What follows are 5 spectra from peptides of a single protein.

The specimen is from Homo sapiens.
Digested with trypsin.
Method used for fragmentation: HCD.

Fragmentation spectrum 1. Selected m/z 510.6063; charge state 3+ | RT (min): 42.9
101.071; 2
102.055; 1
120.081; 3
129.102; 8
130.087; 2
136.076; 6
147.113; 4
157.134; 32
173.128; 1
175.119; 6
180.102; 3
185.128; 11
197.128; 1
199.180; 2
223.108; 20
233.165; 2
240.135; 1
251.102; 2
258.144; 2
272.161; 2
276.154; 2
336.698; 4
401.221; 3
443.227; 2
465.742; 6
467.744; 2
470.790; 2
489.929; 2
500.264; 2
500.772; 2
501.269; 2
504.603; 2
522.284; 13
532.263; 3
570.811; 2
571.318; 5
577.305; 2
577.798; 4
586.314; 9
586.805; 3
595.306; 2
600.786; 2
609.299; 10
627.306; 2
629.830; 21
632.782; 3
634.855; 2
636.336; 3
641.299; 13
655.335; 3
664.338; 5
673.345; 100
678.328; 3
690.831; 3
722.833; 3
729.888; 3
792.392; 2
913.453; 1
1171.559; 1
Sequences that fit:
1) ALSSQLEEARAAQR - 0.99
Ions assigned: 673.345 [y12^2], 157.134 [a2], 629.830 [y11^2], 522.284 [y9^2], 185.128 [b2], 586.314 [y10^2], 175.119 [y1], 465.742 [y8^2], 664.338 [y12-H2O^2], 577.798 [y10-NH3^2], 336.698 [y6^2], 401.221 [y7^2], 729.888 [y13^2], 504.603 [precursor-H2O^3], 101.071 [imm. Q], 272.161 [b3], 577.305 [y10-H2O^2], 913.453 [y8-NH3], 102.055 [imm. E]

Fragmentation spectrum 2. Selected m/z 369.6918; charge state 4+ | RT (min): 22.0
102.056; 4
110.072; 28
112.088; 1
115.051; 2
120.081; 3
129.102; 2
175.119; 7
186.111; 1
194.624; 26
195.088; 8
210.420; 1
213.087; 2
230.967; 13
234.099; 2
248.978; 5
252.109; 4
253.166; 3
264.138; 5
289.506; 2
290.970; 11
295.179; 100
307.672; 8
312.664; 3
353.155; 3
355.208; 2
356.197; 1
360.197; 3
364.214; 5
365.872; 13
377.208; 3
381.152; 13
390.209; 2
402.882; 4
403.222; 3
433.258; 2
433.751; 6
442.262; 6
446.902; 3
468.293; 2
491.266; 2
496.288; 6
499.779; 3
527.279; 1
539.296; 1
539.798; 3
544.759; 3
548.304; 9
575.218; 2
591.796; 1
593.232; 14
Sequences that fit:
1) HGGEPDLRPEGRR - 0.99
Ions assigned: 295.179 [y7^3], 110.072 [imm. H], 194.624 [y3^2], 593.232 [b6], 365.872 [y9^3], 381.152 [b4], 548.304 [y9^2], 195.088 [b2], 307.672 [y5^2], 175.119 [y1], 496.288 [internal LRPE], 442.262 [y7^2], 433.751 [y7-NH3^2], 252.109 [b3], 102.056 [imm. E], 446.902 [y12^3], 353.155 [a4], 499.779 [y8^2], 544.759 [b10^2], 377.208 [y6-NH3^2], 491.266 [y8-NH3^2], 115.051 [internal GG], 575.218 [b6-H2O], 234.099 [b3-H2O], 213.087 [internal PD], 433.258 [y7-H2O^2], 539.296 [y9-H2O^2], 112.088 [imm. R-NH3], 186.111 [y3-NH3^2]

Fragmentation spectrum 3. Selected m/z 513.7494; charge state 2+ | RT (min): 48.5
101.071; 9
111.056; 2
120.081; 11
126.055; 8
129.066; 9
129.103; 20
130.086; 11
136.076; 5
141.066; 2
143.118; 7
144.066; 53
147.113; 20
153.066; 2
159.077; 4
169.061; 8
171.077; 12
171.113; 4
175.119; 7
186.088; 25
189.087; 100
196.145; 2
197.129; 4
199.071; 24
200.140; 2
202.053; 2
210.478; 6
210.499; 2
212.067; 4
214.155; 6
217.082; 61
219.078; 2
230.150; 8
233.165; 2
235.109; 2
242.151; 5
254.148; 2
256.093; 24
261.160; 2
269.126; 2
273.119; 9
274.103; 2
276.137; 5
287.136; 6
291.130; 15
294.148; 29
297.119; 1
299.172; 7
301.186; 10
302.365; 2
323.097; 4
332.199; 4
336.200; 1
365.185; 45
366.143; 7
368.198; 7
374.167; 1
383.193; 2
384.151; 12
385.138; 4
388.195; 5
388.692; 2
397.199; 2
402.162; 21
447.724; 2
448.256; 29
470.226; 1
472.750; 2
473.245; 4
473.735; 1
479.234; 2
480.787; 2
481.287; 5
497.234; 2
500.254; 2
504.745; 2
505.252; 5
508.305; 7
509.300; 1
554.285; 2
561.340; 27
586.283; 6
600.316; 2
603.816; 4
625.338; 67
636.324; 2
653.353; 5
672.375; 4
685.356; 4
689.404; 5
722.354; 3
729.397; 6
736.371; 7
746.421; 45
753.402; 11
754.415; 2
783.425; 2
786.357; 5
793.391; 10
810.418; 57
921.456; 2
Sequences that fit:
1) DTGQIFAM[+15.9949]K - 0.99
Ions assigned: 189.087 [a2], 625.338 [y5], 217.082 [b2], 810.418 [y7], 746.421 [y7-CH4SO], 365.185 [y3], 294.148 [y2], 448.256 [y4-CH4SO], 561.340 [y5-CH4SO], 186.088 [internal GQ], 199.071 [b2-H2O], 256.093 [b3-H2O], 402.162 [b4], 129.103 [y1-H2O], 147.113 [y1], 384.151 [b4-H2O], 130.086 [y1-NH3], 120.081 [imm. F], 753.402 [y6], 793.391 [y7-NH3], 301.186 [y3-CH4SO], 101.071 [imm. Q], 230.150 [y2-CH4SO], 736.371 [y6-NH3], 299.172 [internal GQI], 287.136 [internal TGQ], 214.155 [internal QI-CO], 276.137 [y2-H2O], 242.151 [internal QI], 385.138 [b4-NH3], 332.199 [internal IFA], 159.077 [internal TG], 397.199 [y7-NH3^2], 479.234 [internal IFAM[+15.9949]], 497.234 [b5-H2O], 219.078 [internal AM[+15.9949]], 233.165 [internal IF-CO], 141.066 [internal TG-H2O], 261.160 [internal IF], 447.724 [y8-NH3^2], 504.745 [precursor-H2O^2], 274.103 [b3], 269.126 [internal TGQ-H2O], 374.167 [a4]

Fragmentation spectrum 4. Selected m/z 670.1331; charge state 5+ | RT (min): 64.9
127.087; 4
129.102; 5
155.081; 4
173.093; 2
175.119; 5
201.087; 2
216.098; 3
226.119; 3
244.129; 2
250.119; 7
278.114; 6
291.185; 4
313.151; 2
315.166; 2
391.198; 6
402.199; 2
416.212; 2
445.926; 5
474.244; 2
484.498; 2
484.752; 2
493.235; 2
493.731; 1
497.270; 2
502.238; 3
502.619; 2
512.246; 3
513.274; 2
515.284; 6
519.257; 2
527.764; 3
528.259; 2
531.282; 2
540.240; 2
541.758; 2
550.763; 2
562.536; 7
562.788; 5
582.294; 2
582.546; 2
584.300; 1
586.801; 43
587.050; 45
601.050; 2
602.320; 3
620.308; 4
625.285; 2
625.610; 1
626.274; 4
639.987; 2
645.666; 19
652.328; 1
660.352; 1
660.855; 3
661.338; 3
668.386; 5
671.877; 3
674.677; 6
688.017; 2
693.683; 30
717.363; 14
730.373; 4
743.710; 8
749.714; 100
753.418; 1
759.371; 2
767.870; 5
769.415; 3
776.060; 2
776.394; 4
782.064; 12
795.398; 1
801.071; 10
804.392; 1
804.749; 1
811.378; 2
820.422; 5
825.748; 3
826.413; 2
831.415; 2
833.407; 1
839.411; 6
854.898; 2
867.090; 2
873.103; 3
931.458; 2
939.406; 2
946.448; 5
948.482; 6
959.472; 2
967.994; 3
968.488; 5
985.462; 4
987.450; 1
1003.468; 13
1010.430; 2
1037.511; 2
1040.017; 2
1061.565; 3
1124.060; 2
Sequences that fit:
1) DKASLSQTDGPPAGSPGQDSDLRQELDRLHR - 0.99
Ions assigned: 749.714 [y20^3], 693.683 [y18^3], 645.666 [y16^3], 717.363 [y19^3], 1003.468 [b10], 782.064 [y21^3], 801.071 [y22^3], 674.677 [y17^3], 839.411 [y23^3], 515.284 [b5], 946.448 [b9], 175.119 [y1], 668.386 [y10^2], 445.926 [y10^3], 968.488 [y16^2 iso1], 730.373 [b7], 985.462 [b10-H2O], 127.087 [internal GP-CO], 291.185 [y4^2], 155.081 [internal GP], 873.103 [y24^3], 967.994 [y16^2], 226.119 [b2-H2O], 769.415 [y12^2], 216.098 [internal SQ], 502.238 [b10^2], 602.320 [b6], 1040.017 [y18^2], 541.758 [b11-H2O^2], 493.235 [b10-H2O^2], 550.763 [b11^2], 497.270 [b5-H2O], 244.129 [b2], 513.274 [y12^3], 1124.060 [y20^2], 315.166 [b3], 416.212 [b8^2], 313.151 [internal PAGS], 831.415 [b8], 402.199 [b4], 959.472 [y16-NH3^2], 584.300 [b6-H2O], 493.731 [b10-NH3^2]

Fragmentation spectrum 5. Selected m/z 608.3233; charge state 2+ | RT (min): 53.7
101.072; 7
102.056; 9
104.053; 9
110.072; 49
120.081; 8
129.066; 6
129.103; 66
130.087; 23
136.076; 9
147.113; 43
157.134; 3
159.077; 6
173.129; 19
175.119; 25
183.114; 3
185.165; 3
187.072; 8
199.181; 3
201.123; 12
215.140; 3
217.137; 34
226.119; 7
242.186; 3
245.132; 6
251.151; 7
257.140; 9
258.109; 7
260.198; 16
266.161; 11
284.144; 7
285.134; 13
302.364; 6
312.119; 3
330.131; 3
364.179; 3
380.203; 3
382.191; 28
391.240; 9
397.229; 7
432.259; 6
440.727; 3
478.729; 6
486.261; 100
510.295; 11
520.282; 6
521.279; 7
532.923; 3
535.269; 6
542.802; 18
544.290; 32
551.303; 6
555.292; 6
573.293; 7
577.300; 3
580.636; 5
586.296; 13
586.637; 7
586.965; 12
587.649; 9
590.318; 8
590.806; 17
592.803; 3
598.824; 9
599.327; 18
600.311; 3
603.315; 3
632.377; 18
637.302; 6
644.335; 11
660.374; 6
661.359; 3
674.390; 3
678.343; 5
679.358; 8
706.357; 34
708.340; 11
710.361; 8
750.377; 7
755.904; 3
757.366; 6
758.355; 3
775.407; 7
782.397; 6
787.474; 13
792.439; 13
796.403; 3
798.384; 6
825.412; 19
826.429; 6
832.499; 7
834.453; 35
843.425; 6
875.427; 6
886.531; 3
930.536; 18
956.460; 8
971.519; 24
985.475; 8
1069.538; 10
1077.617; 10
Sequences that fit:
1) MLHKWEMLK - 0.99
Ions assigned: 486.261 [y7^2], 129.103 [y1-H2O], 110.072 [imm. H], 147.113 [y1], 834.453 [y6], 217.137 [a2], 706.357 [y5], 382.191 [b3], 971.519 [y7], 130.087 [y1-NH3], 825.412 [b6], 599.327 [precursor-H2O^2], 542.802 [y8^2], 260.198 [y2], 266.161 [internal HK], 510.295 [b4], 1069.538 [b8], 102.056 [imm. E], 391.240 [y3], 104.053 [imm. M], 956.460 [b7], 251.151 [internal LH], 245.132 [b2], 520.282 [y4], 478.729 [b7^2], 535.269 [b8^2], 364.179 [b3-H2O], 242.186 [y2-H2O]

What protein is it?
Serine/threonine-protein kinase MRCK gamma (CDC42BPG, Q6DT37).